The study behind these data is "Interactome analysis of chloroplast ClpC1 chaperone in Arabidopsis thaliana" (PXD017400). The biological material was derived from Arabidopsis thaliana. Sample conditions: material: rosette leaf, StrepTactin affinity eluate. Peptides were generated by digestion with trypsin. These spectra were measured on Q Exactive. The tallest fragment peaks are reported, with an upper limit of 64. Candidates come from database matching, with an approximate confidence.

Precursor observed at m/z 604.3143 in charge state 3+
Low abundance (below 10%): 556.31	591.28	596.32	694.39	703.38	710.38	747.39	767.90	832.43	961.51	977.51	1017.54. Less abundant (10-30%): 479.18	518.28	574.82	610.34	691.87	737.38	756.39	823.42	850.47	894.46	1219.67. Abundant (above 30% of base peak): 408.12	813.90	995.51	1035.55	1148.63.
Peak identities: y6+ 737.38; y7+ +L 850.47; y9+ +GQ 1035.55; y9++ 518.28; y10+ +I 1148.63; y10++ 574.82; y11+ +A 1219.67; y11++ 610.34; y12++ +Y 691.87; y13++ +E 756.39; y14++ +D 813.90; y5-H2O+ 591.28; y8-NH3+ 961.51; y9-H2O+ 1017.54; y13-H2O++ 747.39; internal-DEYA 479.18
Best candidate: AIDEYAIGQLKEFEGK [0.99]
Molecular formula: C82H127N19O27 | Precursor error: +3.4 ppm | Cleavages seen: 8 of 15 | Precursor neutral mass: 1809.921 Da | Peptide ends: one end was not made by the enzyme